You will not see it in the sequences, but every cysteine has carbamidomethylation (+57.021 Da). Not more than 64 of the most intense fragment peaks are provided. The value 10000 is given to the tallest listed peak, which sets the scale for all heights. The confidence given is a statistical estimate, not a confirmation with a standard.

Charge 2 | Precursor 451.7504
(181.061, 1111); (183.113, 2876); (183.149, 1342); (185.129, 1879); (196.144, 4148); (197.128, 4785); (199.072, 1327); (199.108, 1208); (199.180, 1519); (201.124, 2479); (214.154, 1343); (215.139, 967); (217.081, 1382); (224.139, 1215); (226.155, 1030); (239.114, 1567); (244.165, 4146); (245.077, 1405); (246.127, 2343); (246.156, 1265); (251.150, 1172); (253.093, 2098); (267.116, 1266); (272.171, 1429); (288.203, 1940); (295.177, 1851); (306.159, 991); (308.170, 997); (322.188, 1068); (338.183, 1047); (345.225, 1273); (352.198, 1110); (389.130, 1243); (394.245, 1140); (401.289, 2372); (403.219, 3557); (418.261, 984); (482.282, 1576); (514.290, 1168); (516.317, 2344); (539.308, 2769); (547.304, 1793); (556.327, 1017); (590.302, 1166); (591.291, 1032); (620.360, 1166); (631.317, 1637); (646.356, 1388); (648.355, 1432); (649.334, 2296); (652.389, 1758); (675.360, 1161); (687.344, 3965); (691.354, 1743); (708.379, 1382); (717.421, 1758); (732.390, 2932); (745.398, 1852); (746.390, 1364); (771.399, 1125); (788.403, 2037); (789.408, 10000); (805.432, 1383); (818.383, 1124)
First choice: IGSEDIIR
Est. probability: 99%
Not ruled out: none
PTMs: none
Elemental formula: C38H67N11O14
Precursor error: -0.7 ppm
Bond coverage: 5 of 7
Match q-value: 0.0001
From protein: PH domain-containing protein (LMXM_36_4290, E9ATL3)
Location: 757-764
Neutral mass: 901.486 Da
Order taken from the database: S3-E4, I7-R8
Peak labels: {"y(2)": 288.203, "y(3)": 401.289, "y(4)": 516.317, "y(6)": 732.390, "y(7)": 789.408, "y(7)-H2O": 771.399}

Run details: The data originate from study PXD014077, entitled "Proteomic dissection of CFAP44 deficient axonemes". The sample was obtained from Leishmania mexicana MHOM/GT/2001/U1103. The enzyme used for digestion was trypsin. Run on Q Exactive, fragmented with HCD.